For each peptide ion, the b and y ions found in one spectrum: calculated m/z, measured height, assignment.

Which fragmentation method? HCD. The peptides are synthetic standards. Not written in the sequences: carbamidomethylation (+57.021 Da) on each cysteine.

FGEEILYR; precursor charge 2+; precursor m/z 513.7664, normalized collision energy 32
	175.12 ... 19 (y1)
	205.10 ... 50 (b2)
	282.68 ... 1 (y4 2+)
	334.14 ... 17 (b3)
	338.18 ... 29 (y2)
	411.72 ... 1 (y6 2+)
	440.23 ... 1 (y7 2+)
	451.27 ... 50 (y3)
	463.18 ... 10 (b4)
	564.35 ... 48 (y4)
	576.27 ... 2 (b5)
	689.35 ... 1 (b6)
	693.39 ... 54 (y5)
	822.44 ... 41 (y6)
	879.46 ... 100 (y7)

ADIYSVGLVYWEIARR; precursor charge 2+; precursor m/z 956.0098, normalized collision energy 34
	175.12 ... 25 (y1)
	187.07 ... 3 (b2)
	300.16 ... 22 (b3)
	331.22 ... 2 (y2)
	402.26 ... 3 (y3)
	463.22 ... 4 (b4)
	515.34 ... 8 (y4)
	546.80 ... 3 (y8 2+)
	550.25 ... 5 (b5)
	603.34 ... 3 (y9 2+)
	631.85 ... 7 (y10 2+)
	644.38 ... 2 (y5)
	649.32 ... 1 (b6)
	681.39 ... 5 (y11 2+)
	706.34 ... 4 (b7)
	724.90 ... 9 (y12 2+)
	806.44 ... 10 (y13 2+)
	819.42 ... 6 (b8)
	830.46 ... 4 (y6)
	862.98 ... 100 (y14 2+)
	918.49 ... 4 (b9)
	920.49 ... 3 (y15 2+)
	993.53 ... 8 (y7)
	1081.56 ... 1 (b10)
	1092.59 ... 5 (y8)
	1205.68 ... 3 (y9)
	1262.70 ... 11 (y10)
	1361.77 ... 3 (y11)
	1448.80 ... 5 (y12)
	1611.86 ... 2 (y13)
	1736.90 ... 4 (b15)

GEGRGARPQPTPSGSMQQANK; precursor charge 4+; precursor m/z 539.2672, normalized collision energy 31
	147.11 ... 12 (y1)
	187.07 ... 4 (b2)
	261.16 ... 12 (y2)
	294.66 ... 2 (y5 2+)
	303.83 ... 4 (b9 3+)
	332.19 ... 17 (y3)
	360.18 ... 6 (y6 2+)
	369.86 ... 15 (b11 3+)
	455.24 ... 31 (b9 2+)
	460.25 ... 22 (y4)
	479.24 ... 2 (b15 3+)
	524.25 ... 4 (y10 2+)
	554.29 ... 58 (b11 2+)
	588.31 ... 35 (y5)
	608.29 ... 3 (b18 3+)
	646.33 ... 25 (b13 2+)
	674.84 ... 67 (b14 2+)
	687.33 ... 2 (y13 2+)
	718.36 ... 100 (b15 2+)
	719.35 ... 40 (y6)
	783.88 ... 26 (b16 2+)
	806.38 ... 4 (y7)
	847.91 ... 8 (b17 2+)
	863.40 ... 8 (y8)
	950.44 ... 5 (y9)
	1047.49 ... 4 (y10)

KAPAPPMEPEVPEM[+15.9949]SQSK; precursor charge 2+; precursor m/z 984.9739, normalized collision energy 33
	147.11 ... 6 (y1)
	200.14 ... 4 (b2)
	234.14 ... 13 (y2)
	297.19 ... 3 (b3)
	362.20 ... 2 (y3)
	368.23 ... 12 (b4)
	449.24 ... 9 (y4)
	465.28 ... 2 (b5)
	574.27 ... 1 (y10 2+)
	596.27 ... 7 (y5)
	693.38 ... 3 (b7)
	725.31 ... 2 (y6)
	752.84 ... 4 (y13 2+)
	760.86 ... 3 (b14 2+)
	801.36 ... 100 (y14 2+)
	804.38 ... 5 (b15 2+)
	822.37 ... 40 (y7)
	885.41 ... 6 (y16 2+)
	921.43 ... 7 (y8)
	1048.51 ... 3 (b10)
	1050.48 ... 1 (y9)
	1147.53 ... 38 (y10)
	1276.57 ... 3 (y11)
	1373.68 ... 2 (b13)
	1407.61 ... 3 (y12)
	1504.67 ... 11 (y13)
	1520.71 ... 1 (b14)
	1601.72 ... 14 (y14)
	1672.76 ... 1 (y15)

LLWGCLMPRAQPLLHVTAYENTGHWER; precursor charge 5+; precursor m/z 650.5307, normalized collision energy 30
	175.12 ... 30 (y1)
	227.18 ... 100 (b2)
	304.16 ... 12 (y2)
	314.15 ... 14 (y4 2+)
	342.66 ... 8 (y5 2+)
	393.19 ... 11 (y6 2+)
	413.25 ... 3 (b3)
	450.21 ... 11 (y7 2+)
	470.28 ... 3 (b4)
	490.24 ... 38 (y3)
	514.73 ... 3 (y8 2+)
	533.91 ... 30 (y13 3+)
	571.61 ... 2 (y14 3+)
	596.26 ... 15 (y9 2+)
	627.30 ... 27 (y4)
	629.35 ... 3 (b16 3+)
	630.31 ... 3 (b5)
	631.78 ... 12 (y10 2+)
	641.66 ... 7 (y16 3+)
	682.30 ... 44 (y11 2+)
	684.32 ... 44 (y5)
	712.37 ... 10 (b12 2+)
	731.84 ... 34 (y12 2+)
	785.37 ... 20 (y6)
	792.40 ... 27 (y20 3+)
	800.37 ... 28 (y13 2+)
	836.09 ... 10 (y21 3+)
	856.91 ... 11 (y14 2+)
	873.78 ... 14 (y22 3+)
	874.43 ... 31 (b7)
	874.78 ... 11 (b23 3+)
	899.41 ... 30 (y7)
	946.13 ... 35 (y24 3+)
	961.98 ... 7 (y16 2+)
	1028.45 ... 20 (y8)
	1191.52 ... 18 (y9)
	1262.55 ... 15 (y10)
	1363.60 ... 34 (y11)
	1423.73 ... 10 (b12)
	1462.67 ... 8 (y12)

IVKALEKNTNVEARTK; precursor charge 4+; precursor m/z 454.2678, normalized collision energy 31
	147.11 ... 4 (y1)
	213.16 ... 20 (b2)
	238.15 ... 18 (y4 2+)
	248.16 ... 2 (y2)
	302.67 ... 4 (y5 2+)
	341.25 ... 1 (b3)
	344.85 ... 1 (y9 3+)
	352.21 ... 10 (y6 2+)
	371.22 ... 3 (b10 3+)
	387.55 ... 3 (y10 3+)
	404.26 ... 5 (y3)
	409.23 ... 3 (y7 2+)
	412.29 ... 6 (b4)
	430.57 ... 1 (y11 3+)
	448.78 ... 2 (b8 2+)
	459.75 ... 11 (y8 2+)
	468.26 ... 4 (y12 3+)
	475.30 ... 52 (y4)
	491.94 ... 16 (y13 3+)
	499.31 ... 3 (b9 2+)
	516.78 ... 16 (y9 2+)
	522.97 ... 7 (b14 3+)
	525.38 ... 3 (b5)
	534.64 ... 100 (y14 3+)
	556.33 ... 18 (b10 2+)
	556.65 ... 2 (b15 3+)
	567.66 ... 43 (y15 3+)
	580.82 ... 14 (y10 2+)
	604.34 ... 68 (y5)
	605.86 ... 2 (b11 2+)
	645.34 ... 14 (y11 2+)
	654.42 ... 3 (b6)
	701.89 ... 17 (y12 2+)
	703.41 ... 19 (y6)
	737.40 ... 61 (y13 2+)
	782.51 ... 1 (b7)
	801.45 ... 3 (y14 2+)
	817.45 ... 7 (y7)
	918.50 ... 4 (y8)
	1032.54 ... 4 (y9)
	1160.64 ... 1 (y10)

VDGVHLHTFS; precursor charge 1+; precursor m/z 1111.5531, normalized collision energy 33
	272.12 ... 8 (b3)
	371.19 ... 10 (b4)
	491.22 ... 39 (y4)
	508.25 ... 100 (b5)
	604.31 ... 16 (y5)
	621.34 ... 94 (b6)
	741.37 ... 17 (y6)
	758.39 ... 40 (b7)
	859.44 ... 17 (b8)
	897.46 ... 13 (y8)

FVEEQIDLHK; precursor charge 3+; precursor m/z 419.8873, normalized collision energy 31
	147.11 ... 68 (y1)
	247.14 ... 44 (b2)
	284.17 ... 68 (y2)
	376.19 ... 27 (b3)
	397.26 ... 40 (y3)
	506.26 ... 37 (y8 2+)
	512.28 ... 100 (y4)
	625.37 ... 58 (y5)
	753.43 ... 39 (y6)
	882.47 ... 28 (y7)
	1011.51 ... 21 (y8)